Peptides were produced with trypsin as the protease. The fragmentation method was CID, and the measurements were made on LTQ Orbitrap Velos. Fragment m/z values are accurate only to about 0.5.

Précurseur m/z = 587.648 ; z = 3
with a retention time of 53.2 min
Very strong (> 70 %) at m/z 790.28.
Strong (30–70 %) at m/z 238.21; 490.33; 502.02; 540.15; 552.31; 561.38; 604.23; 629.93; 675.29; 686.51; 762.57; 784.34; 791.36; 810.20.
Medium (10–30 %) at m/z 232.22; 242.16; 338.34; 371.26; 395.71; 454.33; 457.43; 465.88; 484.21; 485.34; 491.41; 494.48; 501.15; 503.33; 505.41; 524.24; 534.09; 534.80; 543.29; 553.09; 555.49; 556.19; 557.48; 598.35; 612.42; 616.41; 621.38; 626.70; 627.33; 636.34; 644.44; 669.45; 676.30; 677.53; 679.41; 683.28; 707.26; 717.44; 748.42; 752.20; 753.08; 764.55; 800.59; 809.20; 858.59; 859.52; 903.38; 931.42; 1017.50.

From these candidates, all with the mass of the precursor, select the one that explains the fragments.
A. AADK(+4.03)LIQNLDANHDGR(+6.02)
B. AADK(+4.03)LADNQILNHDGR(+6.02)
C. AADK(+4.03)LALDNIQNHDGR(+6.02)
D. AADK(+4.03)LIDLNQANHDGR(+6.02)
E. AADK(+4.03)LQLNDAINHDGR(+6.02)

AADK(+4.03)LIQNLDANHDGR(+6.02), labeled A. How many b and y ions does each candidate match? 18 for A, 14 for B, 11 for C, 14 for D and 15 for E.

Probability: 99%
Marked peaks:
- 238.21: y2
- 338.34: y6++
- 395.71: y7++
- 490.33: y4
- 502.02: y13+++
- 503.33: b5
- 598.35: b6-H2O
- 604.23: y5
- 616.41: b6
- 627.33: b12-H2O++
- 629.93: y11++
- 636.34: b12++
- 675.29: y6
- 676.30: y6 M+1
- 686.51: y12++
- 762.57: b14++
- 790.28: y7
- 791.36: y7 M+1
- 810.20: y14++
- 903.38: y8
- 1017.50: y9